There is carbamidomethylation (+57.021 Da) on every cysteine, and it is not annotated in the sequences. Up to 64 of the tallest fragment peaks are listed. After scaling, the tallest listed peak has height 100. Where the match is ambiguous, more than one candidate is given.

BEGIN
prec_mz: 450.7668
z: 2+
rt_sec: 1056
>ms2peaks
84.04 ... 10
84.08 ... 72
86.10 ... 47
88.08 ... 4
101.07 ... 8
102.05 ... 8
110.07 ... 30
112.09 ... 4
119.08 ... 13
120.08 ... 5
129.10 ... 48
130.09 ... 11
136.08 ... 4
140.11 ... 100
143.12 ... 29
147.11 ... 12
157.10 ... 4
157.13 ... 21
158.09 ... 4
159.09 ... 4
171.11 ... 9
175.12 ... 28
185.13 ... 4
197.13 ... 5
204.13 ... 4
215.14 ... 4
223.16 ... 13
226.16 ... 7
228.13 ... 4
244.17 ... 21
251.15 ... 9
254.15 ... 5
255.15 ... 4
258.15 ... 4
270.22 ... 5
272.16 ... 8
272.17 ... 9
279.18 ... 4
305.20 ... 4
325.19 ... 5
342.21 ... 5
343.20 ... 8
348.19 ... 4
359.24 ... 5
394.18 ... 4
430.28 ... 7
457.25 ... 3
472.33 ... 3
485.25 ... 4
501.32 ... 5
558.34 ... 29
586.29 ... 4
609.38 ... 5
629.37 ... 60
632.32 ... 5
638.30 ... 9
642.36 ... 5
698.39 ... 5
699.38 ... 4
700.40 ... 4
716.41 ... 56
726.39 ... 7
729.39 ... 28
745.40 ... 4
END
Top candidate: [Propionyl]-KSAGAAK[Propionyl]R
Est. probability: 50%
Runners-up: K[Propionyl]SAGAAK[Propionyl]R (prob. 40%)
The fragments leave the site open.
Measured neutral mass: 899.519 Da
Explained peaks for the leading candidate: 84.08: K-17 immonium; 629.37: y6; 716.41: y7; 558.34: y5; 175.12: y1; 244.17: a2; 157.13: a1; 343.20: b3; 272.16: b2; 430.28: y3; 359.24: y2; 698.39: y7-18; 501.32: y4; 254.15: b2-18; 325.19: b3-18; 342.21: y2-17; 112.09: R-17 immonium; 185.13: b1; 699.38: y7-17; 158.09: y1-17

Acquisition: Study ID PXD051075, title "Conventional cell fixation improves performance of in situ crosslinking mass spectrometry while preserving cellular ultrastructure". Species in the dataset: Escherichia coli and Homo sapiens. The digestion used trypsin. How were the spectra acquired? On Orbitrap Eclipse, using HCD.